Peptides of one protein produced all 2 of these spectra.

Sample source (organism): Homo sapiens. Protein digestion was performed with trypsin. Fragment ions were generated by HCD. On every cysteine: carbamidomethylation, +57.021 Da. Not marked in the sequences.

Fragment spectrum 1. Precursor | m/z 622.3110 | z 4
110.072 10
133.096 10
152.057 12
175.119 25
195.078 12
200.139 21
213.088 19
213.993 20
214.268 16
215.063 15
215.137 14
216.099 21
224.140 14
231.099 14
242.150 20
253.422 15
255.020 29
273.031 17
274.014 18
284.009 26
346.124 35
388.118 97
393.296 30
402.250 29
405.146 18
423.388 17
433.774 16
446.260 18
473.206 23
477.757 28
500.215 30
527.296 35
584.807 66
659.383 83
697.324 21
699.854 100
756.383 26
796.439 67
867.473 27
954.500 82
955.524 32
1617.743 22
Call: QEM(ox)ILETNITEDVSAHKENIR (prob. 99%)
Peaks accounted for: 110.07 [immonium H]; 175.12 [y1]; 213.09 [internal ET-18]; 215.14 [internal IT]; 216.10 [internal TN]; 231.10 [internal ET]; 346.12 [internal TED]; 388.12 [b3-17]; 402.25 [y3]; 405.15 [b3]; 477.76 [y8^2+]; 500.22 [b4-18]; 527.30 [y9^2+]; 584.81 [y10^2+]; 659.38 [y5]; 699.85 [y12^2+]; 756.38 [y13^2+]; 796.44 [y6]; 867.47 [y7]; 954.50 [y8]

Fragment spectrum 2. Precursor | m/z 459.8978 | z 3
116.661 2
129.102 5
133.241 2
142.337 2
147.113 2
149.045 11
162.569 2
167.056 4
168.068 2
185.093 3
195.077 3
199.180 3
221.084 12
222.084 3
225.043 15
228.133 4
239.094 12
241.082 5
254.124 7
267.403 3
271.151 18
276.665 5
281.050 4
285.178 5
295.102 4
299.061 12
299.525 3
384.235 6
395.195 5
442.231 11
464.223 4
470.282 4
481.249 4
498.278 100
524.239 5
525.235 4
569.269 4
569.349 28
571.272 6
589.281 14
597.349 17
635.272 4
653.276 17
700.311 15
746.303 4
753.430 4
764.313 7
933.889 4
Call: NRLNVQEETM(ox)K (prob. 99%)
Peaks accounted for: 129.10 [y1-18]; 147.11 [y1]; 228.13 [internal LN]; 254.12 [b2-17]; 271.15 [b2]; 384.24 [b3]; 395.20 [y3]; 470.28 [a4]; 481.25 [b4-17]; 498.28 [b4]; 524.24 [y4]; 569.35 [a5]; 589.28 [y5-64]; 597.35 [b5]; 635.27 [y5-18]; 653.28 [y5]; 764.31 [y6-17]

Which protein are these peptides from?
Spermatogenic leucine zipper protein 1 (SPZ1, Q9BXG8).

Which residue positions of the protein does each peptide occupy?
QEMILETNITEDVSAHKENIR (142-162), NRLNVQEETMK (232-242).

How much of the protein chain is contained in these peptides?
Of 430 residues, they cover 32 (7%).